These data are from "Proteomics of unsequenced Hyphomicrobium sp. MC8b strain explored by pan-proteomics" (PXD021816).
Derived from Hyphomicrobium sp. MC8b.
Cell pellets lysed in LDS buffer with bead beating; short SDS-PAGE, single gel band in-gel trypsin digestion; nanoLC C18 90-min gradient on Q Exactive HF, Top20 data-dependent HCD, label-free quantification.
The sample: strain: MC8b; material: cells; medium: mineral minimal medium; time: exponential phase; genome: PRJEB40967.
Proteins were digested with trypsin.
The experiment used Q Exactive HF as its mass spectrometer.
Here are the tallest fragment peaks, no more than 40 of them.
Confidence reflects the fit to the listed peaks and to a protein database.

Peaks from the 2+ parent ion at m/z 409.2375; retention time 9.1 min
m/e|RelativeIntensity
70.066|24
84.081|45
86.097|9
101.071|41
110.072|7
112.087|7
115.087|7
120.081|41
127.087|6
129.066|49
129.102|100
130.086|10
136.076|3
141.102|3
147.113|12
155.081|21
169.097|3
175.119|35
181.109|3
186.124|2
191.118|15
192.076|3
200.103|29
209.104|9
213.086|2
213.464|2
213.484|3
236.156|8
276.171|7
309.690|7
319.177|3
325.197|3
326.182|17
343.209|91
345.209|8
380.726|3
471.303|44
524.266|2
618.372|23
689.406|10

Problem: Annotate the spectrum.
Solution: {"175.119": "y1", "343.209": "y3", "471.303": "y4", "236.156": "y4²⁺", "618.372": "y5", "309.690": "y5²⁺", "689.406": "y6", "345.209": "y6²⁺", "380.726": "y7²⁺", "129.066": "b2", "200.103": "b3", "325.197": "y3-H2O", "326.182": "y3-NH3", "101.071": "a2", "141.102": "internal PA-CO", "169.097": "internal PA", "276.171": "internal FK", "70.066": "P immonium", "84.081": "K-NH3 immonium", "112.087": "R-NH3 immonium", "120.081": "F immonium"}

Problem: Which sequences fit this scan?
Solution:
- GAAFKPAR	0.99

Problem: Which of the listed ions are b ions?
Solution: b2 and b3.

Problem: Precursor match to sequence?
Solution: Theoretical m/z = 409.2376, thus error = -0.2 ppm.

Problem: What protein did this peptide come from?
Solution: DNA topoisomerase 4 subunit B (parE, N0B6T4, Hyphomicrobium denitrificans), residues 207 to 214.